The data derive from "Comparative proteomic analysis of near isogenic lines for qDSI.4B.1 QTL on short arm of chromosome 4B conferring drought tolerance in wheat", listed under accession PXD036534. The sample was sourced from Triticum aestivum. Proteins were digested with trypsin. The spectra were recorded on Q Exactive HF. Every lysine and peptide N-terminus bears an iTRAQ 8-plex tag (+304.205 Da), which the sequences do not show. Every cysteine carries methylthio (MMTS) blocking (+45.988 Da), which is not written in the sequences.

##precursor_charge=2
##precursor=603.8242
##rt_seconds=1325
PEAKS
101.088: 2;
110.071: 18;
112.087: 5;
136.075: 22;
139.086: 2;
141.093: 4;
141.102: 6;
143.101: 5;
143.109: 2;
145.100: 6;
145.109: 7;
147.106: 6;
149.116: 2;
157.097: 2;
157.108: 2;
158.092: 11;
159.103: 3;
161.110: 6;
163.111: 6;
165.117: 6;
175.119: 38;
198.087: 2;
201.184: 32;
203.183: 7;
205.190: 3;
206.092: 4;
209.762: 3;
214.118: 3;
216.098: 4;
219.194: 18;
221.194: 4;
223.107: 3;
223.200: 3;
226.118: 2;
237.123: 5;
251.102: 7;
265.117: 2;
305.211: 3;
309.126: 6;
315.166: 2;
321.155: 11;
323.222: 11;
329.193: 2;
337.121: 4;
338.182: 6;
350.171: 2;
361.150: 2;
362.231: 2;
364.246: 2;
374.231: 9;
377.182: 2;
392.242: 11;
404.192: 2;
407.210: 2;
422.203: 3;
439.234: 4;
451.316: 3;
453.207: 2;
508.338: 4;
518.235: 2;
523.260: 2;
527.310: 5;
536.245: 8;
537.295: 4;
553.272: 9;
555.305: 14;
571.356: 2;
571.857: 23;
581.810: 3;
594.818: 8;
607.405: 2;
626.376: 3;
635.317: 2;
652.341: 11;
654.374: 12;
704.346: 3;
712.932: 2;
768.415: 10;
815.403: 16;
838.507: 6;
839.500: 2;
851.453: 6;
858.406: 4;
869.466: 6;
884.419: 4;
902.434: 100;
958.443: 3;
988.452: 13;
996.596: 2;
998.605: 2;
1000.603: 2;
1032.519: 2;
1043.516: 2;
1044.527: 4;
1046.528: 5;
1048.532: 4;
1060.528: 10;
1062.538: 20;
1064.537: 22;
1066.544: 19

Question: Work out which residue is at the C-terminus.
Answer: R = arginine.

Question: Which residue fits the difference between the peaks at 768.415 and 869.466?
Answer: Observed 101.051, residue mass 101.048, matched to threonine (T).

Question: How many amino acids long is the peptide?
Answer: 7 residues.

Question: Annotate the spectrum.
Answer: 175.119 -> y1 +R, 338.182 -> y2 +Y, 439.234 -> y3 +T, 553.272 -> y4 +N, 652.341 -> y5 +V, 815.403 -> y6 +Y, 392.242 -> b1 +S, 555.305 -> b2 +Y, 654.374 -> b3 +V, 768.415 -> b4 +N, 869.466 -> b5 +T, 1032.519 -> b6 +Y, 157.108 -> y1-18, 158.092 -> y1-17, 321.155 -> y2-17, 422.203 -> y3-17, 536.245 -> y4-17, 635.317 -> y5-17, 537.295 -> b2-18, 851.453 -> b5-18, 364.246 -> a1, 527.310 -> a2, 626.376 -> a3, 594.818 -> precursor-18(2+), 315.166 -> internal-VNT, 377.182 -> internal-YVN, 112.087 -> immonium R-17, 136.075 -> immonium Y, 305.211 -> intact tag

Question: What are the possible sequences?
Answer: SYVNTYR, 0.99

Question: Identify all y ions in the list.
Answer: y1, y2, y3, y4, y5 and y6.

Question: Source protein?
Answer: 40S ribosomal protein S6 (LOC123187217, W5C8N6), residues 157 to 163 (not unique: other genes encoding it, 3).

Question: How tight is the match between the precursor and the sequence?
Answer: Compared with the calculated m/z (603.8246), the error amounts to -0.7 ppm.